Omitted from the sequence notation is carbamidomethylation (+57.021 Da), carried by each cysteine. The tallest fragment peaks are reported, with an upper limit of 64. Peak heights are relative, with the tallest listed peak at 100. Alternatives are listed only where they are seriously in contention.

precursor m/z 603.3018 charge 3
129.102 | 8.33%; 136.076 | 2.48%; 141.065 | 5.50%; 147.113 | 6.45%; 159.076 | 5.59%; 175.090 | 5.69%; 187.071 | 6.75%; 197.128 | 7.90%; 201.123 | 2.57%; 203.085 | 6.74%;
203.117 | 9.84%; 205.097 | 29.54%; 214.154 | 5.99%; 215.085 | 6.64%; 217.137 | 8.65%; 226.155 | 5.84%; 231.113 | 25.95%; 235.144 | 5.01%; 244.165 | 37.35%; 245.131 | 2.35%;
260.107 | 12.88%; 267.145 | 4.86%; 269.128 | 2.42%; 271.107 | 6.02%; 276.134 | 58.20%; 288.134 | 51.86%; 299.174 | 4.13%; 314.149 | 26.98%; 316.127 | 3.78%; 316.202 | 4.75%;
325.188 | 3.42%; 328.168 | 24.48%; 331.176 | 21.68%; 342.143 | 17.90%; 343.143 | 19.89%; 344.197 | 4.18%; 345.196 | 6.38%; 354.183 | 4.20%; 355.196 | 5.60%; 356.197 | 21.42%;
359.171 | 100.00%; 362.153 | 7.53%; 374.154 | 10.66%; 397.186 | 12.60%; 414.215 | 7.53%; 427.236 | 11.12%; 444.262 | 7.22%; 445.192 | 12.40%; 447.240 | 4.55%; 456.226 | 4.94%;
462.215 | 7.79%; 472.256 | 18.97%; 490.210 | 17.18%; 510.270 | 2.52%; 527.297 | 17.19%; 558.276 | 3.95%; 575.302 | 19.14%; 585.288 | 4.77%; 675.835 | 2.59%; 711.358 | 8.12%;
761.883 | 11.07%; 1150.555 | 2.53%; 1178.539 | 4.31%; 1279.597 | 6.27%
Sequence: ADVTAFDRDLMTVEPK
Confidence: 90%
Modifications: none | Formula: C78H126N20O27S | Theoretical neutral mass: 1806.8822 Da | Matched intensity: 12% | Cleavages seen: 6 of 15 | Source protein: Metal-dependent hydrolase (CCNA_00695, A0A0H3C7L1) | Protein positions: 509-524 | Species: Caulobacter vibrioides | Observed mass: 1806.884 Da
Peak assignments:
129.102  y1-H2O
147.113  y1
159.076  a2
187.071  b2
226.155  y2-H2O
244.165  y2
355.196  y3-H2O
675.835  y11++
711.358  y12++
761.883  y13++

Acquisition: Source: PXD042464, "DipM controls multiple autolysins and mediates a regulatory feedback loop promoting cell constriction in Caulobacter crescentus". Sample species: Caulobacter vibrioides. Sample details: strain: NA1000 derivative; material: cells; extract: anti-FLAG co-immunoprecipitation after formaldehyde crosslinking. The protein sample was treated with trypsin for digestion. Peptides were fragmented with HCD and the spectra were recorded on Q Exactive Plus.